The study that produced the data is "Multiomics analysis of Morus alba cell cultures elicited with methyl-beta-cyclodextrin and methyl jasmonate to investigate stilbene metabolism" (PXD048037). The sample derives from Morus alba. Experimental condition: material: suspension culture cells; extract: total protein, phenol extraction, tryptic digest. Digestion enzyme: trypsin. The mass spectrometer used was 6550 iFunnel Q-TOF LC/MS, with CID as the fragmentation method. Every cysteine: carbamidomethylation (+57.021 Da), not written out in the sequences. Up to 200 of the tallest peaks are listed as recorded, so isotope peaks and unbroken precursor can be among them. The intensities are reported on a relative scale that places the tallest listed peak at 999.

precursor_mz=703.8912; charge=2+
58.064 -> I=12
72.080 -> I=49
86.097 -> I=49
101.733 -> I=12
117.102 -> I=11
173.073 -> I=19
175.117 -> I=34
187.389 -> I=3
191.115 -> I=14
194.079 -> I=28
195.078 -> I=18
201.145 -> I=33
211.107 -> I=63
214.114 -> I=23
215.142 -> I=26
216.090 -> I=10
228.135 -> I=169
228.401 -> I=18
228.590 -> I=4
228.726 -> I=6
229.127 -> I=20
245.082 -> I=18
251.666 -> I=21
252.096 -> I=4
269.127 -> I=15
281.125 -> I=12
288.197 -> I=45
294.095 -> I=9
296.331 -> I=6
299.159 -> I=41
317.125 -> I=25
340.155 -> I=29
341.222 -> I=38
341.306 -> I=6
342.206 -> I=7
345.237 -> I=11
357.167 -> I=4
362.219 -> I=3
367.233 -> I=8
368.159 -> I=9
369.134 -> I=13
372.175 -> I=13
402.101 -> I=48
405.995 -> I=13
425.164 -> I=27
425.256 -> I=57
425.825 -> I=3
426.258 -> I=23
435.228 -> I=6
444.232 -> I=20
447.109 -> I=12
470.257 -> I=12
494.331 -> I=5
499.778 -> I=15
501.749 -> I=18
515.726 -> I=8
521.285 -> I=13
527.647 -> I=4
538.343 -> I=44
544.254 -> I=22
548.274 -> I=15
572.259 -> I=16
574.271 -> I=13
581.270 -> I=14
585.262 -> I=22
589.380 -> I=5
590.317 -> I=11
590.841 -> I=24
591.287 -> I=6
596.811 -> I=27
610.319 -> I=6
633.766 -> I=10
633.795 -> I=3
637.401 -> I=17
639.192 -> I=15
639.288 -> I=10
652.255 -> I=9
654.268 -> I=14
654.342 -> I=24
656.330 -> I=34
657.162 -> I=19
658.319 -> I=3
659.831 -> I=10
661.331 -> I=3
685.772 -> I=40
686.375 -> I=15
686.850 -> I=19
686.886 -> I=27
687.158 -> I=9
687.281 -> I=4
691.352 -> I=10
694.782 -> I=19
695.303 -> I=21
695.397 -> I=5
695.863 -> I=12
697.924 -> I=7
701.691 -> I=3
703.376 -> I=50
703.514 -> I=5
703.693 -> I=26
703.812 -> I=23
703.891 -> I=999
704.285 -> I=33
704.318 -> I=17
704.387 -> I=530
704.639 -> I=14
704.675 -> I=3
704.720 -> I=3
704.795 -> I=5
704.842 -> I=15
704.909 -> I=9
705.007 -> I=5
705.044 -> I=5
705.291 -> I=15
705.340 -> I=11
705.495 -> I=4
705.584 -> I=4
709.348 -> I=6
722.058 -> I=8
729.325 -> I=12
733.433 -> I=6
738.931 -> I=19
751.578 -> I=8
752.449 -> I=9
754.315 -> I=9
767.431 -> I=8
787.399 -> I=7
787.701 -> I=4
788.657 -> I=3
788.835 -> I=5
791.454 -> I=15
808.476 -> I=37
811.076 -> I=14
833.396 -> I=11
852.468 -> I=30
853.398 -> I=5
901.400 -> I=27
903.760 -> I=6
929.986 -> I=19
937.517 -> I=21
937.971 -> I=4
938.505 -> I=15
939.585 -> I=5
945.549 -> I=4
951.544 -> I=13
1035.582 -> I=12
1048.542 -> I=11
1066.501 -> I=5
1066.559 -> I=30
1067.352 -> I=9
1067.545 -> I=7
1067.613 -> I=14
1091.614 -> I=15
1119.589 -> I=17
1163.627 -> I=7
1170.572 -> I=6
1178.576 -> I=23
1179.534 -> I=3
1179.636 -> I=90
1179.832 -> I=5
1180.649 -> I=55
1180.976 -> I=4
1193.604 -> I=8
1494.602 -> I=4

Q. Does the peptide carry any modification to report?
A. Nope.

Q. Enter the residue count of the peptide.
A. Residue count: 12.

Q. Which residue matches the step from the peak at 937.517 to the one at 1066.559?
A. The two peaks differ by 129.042; this matches glutamate (E), residue mass 129.043.

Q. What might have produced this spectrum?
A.
- VQIEEGNVLHIR (prob. 99%)

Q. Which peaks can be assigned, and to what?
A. y1 +R at 175.117; y2 +I at 288.197; y3 +H at 425.256; y4 +L at 538.343; y5 +V at 637.401; y7 +GN at 808.476; y8 +E at 937.517; y9 +E at 1066.559; y10 +I at 1179.636; y10(2+) at 590.317; y11(2+) +Q at 654.342; b2 +VQ at 228.135; b3 +I at 341.222; b4 +E at 470.257; b6 +EG at 656.330; b10 at 1119.589; y7-17 at 791.454; y9-18 at 1048.542; b2-17 at 211.107; b6-17 at 639.288; p(2+) at 703.891; internal IEE at 372.175; immonium V at 72.080; immonium L/I at 86.097; y3 iso1 at 426.258; p(2+) iso1 at 704.387; y10 iso1 at 1180.649

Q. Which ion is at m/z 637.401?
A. Identity of m/z 637.401: y5 - the last 5 residues (VLHIR), charge 1+.

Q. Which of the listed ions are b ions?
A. b2, b3, b4, b6 and b10.

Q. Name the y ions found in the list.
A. y1, y2, y3, y4, y5, y7, y8, y9, y10 and y11.